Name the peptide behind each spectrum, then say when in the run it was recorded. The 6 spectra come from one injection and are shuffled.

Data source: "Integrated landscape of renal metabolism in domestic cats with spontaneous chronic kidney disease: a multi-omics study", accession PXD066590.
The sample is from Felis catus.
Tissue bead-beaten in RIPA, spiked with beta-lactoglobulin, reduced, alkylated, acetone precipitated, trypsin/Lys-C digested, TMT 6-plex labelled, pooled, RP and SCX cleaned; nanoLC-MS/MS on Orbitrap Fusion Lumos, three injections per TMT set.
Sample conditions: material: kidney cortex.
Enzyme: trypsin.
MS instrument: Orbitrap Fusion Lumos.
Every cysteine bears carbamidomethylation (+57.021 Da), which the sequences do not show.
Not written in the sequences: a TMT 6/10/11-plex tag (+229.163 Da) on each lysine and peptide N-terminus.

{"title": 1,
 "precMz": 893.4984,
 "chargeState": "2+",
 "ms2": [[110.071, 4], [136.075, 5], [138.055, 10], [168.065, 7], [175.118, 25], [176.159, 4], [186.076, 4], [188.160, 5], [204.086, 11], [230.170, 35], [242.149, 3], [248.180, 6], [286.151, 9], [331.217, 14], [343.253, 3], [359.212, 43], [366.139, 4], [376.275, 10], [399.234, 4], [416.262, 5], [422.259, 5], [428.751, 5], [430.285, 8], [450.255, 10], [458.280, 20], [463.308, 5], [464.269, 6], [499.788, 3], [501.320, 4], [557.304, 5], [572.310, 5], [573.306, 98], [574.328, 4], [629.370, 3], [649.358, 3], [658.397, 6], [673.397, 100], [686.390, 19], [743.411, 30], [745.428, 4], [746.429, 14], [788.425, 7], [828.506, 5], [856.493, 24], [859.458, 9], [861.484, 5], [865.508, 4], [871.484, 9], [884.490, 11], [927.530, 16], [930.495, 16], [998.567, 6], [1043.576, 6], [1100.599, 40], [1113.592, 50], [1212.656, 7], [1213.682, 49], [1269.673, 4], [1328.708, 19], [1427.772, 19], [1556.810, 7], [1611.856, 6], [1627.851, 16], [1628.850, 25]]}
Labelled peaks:
m/z 175.118: y_1
m/z 230.170: cleaved tag
m/z 242.149: internal LQ
m/z 286.151: y_2-NH3
m/z 331.217: a_1
m/z 359.212: b_1
m/z 399.234: y_3-NH3
m/z 416.262: y_3
m/z 430.285: a_2
m/z 458.280: b_2
m/z 557.304: y_5-NH3
m/z 573.306: b_3
m/z 574.328: y_5
m/z 658.397: a_4
m/z 673.397: y_6
m/z 686.390: b_4
m/z 743.411: b_5
m/z 788.425: y_7
m/z 856.493: b_6
m/z 859.458: y_8
m/z 884.490: p-H2O 2+
m/z 927.530: b_7
m/z 930.495: y_9
m/z 998.567: b_8
m/z 1043.576: y_10
m/z 1100.599: y_11
m/z 1113.592: b_9
m/z 1212.656: b_10
m/z 1213.682: y_12
m/z 1269.673: b_11
m/z 1328.708: y_13
m/z 1427.772: y_14
m/z 1611.856: b_14
Proposed sequence: EVDIGLAADVGTLQR
Posterior probability: 0.99
Lower-ranked matches: none close
Retention time: 125.8 min

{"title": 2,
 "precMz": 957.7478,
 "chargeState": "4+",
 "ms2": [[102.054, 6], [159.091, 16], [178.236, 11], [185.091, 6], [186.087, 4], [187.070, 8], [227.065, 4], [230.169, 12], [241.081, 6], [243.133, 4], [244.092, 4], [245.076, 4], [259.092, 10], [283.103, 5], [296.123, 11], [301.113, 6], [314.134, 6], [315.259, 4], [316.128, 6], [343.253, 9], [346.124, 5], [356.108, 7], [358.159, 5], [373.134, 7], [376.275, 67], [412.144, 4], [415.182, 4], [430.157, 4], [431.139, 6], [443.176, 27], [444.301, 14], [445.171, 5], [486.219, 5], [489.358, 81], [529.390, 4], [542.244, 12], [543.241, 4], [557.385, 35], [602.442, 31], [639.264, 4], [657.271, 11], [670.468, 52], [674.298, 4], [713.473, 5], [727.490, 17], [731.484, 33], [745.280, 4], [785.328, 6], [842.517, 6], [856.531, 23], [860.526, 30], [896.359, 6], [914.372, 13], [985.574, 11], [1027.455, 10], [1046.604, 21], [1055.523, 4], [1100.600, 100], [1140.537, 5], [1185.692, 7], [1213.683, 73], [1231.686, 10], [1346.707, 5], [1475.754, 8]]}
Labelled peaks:
m/z 102.054: imm(E)
m/z 159.091: imm(W)
m/z 185.091: internal PS
m/z 186.087: internal GQ
m/z 187.070: internal GE
m/z 227.065: internal ED-H2O
m/z 230.169: cleaved tag
m/z 241.081: internal EE-H2O
m/z 243.133: internal EL
m/z 244.092: internal DQ
m/z 245.076: internal ED
m/z 259.092: internal EE
m/z 296.123: internal PSE-H2O
m/z 301.113: internal DGQ
m/z 314.134: internal PSE
m/z 315.259: a_1
m/z 316.128: internal WE
m/z 343.253: b_1
m/z 346.124: internal SEE
m/z 358.159: internal EDL
m/z 373.134: internal DQE
m/z 376.275: y_1
m/z 415.182: internal IEDG
m/z 430.157: internal EDGQ
m/z 431.139: internal GEED
m/z 443.176: internal PSEE
m/z 444.301: b_2
m/z 445.171: internal WEE
m/z 486.219: internal DQEL
m/z 489.358: y_2
m/z 529.390: a_3
m/z 542.244: internal PSEEV
m/z 557.385: b_3
m/z 602.442: y_3
m/z 657.271: internal PSEEVD
m/z 670.468: b_4
m/z 713.473: y_4-H2O
m/z 727.490: b_5
m/z 731.484: y_4
m/z 842.517: y_5-H2O
m/z 856.531: b_6
m/z 860.526: y_5
m/z 985.574: b_7
m/z 1046.604: y_6
m/z 1100.600: b_8
m/z 1185.692: a_9
m/z 1213.683: b_9
m/z 1231.686: y_8
m/z 1346.707: y_9
m/z 1475.754: y_10
Proposed sequence: LTIIGEEDLPSEEVDQELIEDGQWEEILK
Posterior probability: 0.99
Lower-ranked matches: none close
Retention time: 163.6 min

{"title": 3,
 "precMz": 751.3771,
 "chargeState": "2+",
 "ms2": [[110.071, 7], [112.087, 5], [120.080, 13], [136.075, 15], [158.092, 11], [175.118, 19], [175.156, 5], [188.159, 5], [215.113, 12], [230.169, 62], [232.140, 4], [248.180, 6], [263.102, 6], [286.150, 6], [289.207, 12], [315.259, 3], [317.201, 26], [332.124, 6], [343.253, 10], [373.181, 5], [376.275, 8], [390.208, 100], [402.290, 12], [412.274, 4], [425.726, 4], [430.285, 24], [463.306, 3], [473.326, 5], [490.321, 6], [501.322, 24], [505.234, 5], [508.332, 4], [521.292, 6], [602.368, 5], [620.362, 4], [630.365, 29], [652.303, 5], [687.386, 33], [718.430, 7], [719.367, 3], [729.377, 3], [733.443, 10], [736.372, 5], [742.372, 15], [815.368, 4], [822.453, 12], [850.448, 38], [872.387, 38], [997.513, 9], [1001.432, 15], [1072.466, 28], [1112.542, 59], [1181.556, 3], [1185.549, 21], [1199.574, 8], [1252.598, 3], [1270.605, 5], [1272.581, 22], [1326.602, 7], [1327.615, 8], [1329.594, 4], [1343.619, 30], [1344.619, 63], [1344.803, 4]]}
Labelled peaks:
m/z 112.087: imm(R-NH3)
m/z 120.080: imm(F)
m/z 136.075: imm(Y)
m/z 158.092: y_1-NH3
m/z 175.118: y_1
m/z 215.113: y_2-NH3
m/z 230.169: cleaved tag
m/z 232.140: y_2
m/z 263.102: internal FD
m/z 286.150: y_3-NH3
m/z 289.207: a_1
m/z 317.201: b_1
m/z 373.181: y_4-NH3
m/z 390.208: y_4
m/z 402.290: a_2
m/z 412.274: b_2-H2O
m/z 430.285: b_2
m/z 473.326: a_3
m/z 501.322: b_3
m/z 505.234: y_5
m/z 602.368: a_4
m/z 630.365: b_4
m/z 652.303: y_6
m/z 687.386: b_5
m/z 742.372: p-H2O 2+
m/z 815.368: y_7
m/z 822.453: a_6
m/z 850.448: b_6
m/z 872.387: y_8
m/z 997.513: b_7
m/z 1001.432: y_9
m/z 1072.466: y_10
m/z 1112.542: b_8
m/z 1181.556: b_9-H2O
m/z 1185.549: y_11
m/z 1199.574: b_9
m/z 1252.598: b_10-H2O
m/z 1270.605: b_10
Proposed sequence: SLAEGYFDSAGR
Posterior probability: 0.99
Lower-ranked matches: none close
Retention time: 82.3 min

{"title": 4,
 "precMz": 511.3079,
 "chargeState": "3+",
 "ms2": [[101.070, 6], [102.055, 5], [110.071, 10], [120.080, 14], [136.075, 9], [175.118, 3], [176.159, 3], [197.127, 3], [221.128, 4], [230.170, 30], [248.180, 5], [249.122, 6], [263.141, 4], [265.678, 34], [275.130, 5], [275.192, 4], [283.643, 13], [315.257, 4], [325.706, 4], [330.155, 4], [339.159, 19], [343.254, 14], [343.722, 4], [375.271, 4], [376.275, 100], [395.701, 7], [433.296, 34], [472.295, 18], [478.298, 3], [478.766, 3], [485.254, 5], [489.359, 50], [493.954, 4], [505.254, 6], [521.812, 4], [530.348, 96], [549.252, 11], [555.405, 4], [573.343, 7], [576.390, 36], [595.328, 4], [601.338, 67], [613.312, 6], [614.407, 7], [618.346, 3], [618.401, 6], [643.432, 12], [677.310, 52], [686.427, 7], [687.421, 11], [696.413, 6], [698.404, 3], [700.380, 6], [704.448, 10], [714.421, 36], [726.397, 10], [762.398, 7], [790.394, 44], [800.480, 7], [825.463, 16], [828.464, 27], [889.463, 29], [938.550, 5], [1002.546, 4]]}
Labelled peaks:
m/z 101.070: imm(Q)
m/z 102.055: imm(E)
m/z 230.170: cleaved tag
m/z 315.257: a_1
m/z 343.254: b_1
m/z 343.722: y_4-H2O 2+
m/z 376.275: y_1
m/z 472.295: b_2
m/z 489.359: y_2
m/z 573.343: a_3
m/z 576.390: y_3
m/z 595.328: y_8 2+
m/z 601.338: b_3
m/z 686.427: a_4
m/z 687.421: y_4-NH3
m/z 696.413: b_4-H2O
m/z 704.448: y_4
m/z 714.421: b_4
m/z 800.480: y_5-H2O
m/z 828.464: b_5
Proposed sequence: IEELNQSLK
Posterior probability: 0.99
Lower-ranked matches: none close
Retention time: 92.8 min

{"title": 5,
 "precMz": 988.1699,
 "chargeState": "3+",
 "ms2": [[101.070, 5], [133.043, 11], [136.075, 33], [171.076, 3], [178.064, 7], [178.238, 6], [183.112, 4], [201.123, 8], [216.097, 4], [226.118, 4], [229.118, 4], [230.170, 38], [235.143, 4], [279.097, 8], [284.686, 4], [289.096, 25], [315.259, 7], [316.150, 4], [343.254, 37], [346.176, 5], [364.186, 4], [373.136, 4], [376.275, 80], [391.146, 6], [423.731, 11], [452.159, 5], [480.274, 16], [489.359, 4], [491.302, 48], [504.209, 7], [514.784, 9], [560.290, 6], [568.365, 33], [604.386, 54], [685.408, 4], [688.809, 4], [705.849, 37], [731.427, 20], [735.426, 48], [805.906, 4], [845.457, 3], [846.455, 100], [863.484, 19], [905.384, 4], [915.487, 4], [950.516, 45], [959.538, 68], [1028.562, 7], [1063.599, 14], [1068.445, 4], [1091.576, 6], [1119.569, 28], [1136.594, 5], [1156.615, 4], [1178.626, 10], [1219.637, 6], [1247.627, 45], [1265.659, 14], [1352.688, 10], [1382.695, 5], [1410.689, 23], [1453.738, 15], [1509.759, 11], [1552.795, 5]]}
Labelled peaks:
m/z 101.070: imm(Q)
m/z 133.043: imm(C(cam))
m/z 136.075: imm(Y)
m/z 183.112: internal VT-H2O
m/z 201.123: internal VT
m/z 216.097: internal SQ
m/z 226.118: internal PQ
m/z 229.118: internal DL
m/z 230.170: cleaved tag
m/z 279.097: internal YD
m/z 289.096: internal CQ
m/z 315.259: a_1
m/z 316.150: internal SDL
m/z 343.254: b_1
m/z 346.176: internal YVT-H2O
m/z 364.186: internal YVT
m/z 376.275: y_1
m/z 391.146: internal TSSD
m/z 423.731: y_5-NH3 2+
m/z 452.159: internal CQY
m/z 491.302: y_2
m/z 504.209: internal PQYD
m/z 568.365: b_3
m/z 604.386: y_3
m/z 731.427: b_4
m/z 735.426: y_4
m/z 846.455: b_5
m/z 863.484: y_5
m/z 950.516: y_6
m/z 959.538: b_6
m/z 1063.599: y_7
m/z 1091.576: a_7
m/z 1119.569: b_7
m/z 1178.626: y_8
m/z 1219.637: a_8
m/z 1247.627: b_8
m/z 1265.659: y_9
m/z 1352.688: y_10
m/z 1382.695: a_9
m/z 1410.689: b_9
m/z 1453.738: y_11
m/z 1509.759: b_10
m/z 1552.795: y_12
Proposed sequence: LPQYDLCQYVTSSDLSQMLDK
Posterior probability: 0.99
Lower-ranked matches: none close
Retention time: 153.9 min

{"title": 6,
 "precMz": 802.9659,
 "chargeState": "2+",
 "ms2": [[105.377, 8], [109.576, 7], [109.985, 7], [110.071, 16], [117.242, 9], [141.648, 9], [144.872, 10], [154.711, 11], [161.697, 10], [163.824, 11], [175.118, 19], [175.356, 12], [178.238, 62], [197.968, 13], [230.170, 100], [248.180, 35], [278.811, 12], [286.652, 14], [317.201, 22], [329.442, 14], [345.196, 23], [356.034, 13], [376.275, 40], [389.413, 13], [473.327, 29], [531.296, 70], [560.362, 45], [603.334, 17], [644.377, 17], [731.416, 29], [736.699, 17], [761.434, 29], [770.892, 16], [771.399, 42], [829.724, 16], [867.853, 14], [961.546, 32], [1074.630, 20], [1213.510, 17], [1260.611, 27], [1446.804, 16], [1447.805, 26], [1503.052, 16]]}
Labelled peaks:
m/z 230.170: cleaved tag
m/z 317.201: b_1
m/z 376.275: y_1
m/z 531.296: b_3
m/z 560.362: y_3
m/z 644.377: b_4
m/z 731.416: b_5
m/z 761.434: y_6
m/z 961.546: y_8
m/z 1074.630: y_9
Proposed sequence: SVDISLGGSPSK
Posterior probability: 0.99
Lower-ranked matches: none close
Retention time: 82.4 min